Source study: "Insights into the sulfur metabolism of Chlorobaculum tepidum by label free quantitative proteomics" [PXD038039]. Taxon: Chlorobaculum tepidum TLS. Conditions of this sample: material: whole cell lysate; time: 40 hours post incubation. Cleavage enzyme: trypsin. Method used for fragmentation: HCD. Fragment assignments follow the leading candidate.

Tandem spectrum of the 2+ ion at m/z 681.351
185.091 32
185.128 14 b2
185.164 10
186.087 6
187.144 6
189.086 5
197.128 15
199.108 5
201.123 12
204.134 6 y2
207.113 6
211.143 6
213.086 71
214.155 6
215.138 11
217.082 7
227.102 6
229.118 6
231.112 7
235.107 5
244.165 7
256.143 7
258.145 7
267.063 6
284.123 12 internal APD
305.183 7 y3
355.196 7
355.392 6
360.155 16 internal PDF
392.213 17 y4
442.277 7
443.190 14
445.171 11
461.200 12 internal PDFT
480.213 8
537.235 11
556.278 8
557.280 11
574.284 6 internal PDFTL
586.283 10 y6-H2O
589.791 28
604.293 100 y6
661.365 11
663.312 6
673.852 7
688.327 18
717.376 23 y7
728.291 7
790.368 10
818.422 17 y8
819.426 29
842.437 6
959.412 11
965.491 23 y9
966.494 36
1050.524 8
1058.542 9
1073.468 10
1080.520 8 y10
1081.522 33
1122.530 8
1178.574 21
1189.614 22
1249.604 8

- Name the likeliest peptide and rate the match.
  IAPDFTLPDSTGK, probability 0.99